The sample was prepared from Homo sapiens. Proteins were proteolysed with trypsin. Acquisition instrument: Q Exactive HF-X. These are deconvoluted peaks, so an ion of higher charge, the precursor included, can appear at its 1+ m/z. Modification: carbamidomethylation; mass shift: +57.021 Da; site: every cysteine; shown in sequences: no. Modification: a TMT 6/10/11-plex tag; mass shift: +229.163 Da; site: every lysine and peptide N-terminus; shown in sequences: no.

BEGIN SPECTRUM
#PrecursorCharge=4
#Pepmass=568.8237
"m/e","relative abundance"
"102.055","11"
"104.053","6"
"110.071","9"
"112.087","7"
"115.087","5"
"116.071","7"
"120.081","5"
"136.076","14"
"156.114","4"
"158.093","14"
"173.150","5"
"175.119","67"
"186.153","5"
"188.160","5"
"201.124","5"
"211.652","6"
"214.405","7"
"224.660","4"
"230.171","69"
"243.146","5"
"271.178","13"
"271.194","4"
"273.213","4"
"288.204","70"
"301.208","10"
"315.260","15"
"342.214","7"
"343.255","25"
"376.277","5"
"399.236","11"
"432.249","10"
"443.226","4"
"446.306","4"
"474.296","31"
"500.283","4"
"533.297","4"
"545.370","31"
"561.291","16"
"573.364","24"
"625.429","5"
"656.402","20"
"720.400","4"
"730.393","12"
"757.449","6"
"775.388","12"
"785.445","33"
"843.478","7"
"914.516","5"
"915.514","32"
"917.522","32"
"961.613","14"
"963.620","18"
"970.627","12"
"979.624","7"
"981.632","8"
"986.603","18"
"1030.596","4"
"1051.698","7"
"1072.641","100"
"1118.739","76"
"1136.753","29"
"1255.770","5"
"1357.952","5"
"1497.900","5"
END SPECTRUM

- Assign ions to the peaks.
  230.171 whole tag, 175.119 y(1), 561.291 b(3), 158.093 y(1)-17, 775.388 b(5), 970.627 y(6), 102.055 imm. E, 301.208 b(1), 432.249 b(2), 112.087 imm. R-17, 104.053 imm. M, 1255.770 y(8), 1497.900 y(10), 533.297 a(3), 273.213 a(1)

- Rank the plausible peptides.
  AMEVDIEERPKELVR
Match confidence: 98%

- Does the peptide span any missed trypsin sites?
  1 found, after K11.

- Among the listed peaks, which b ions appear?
  b1, b2, b3 and b5.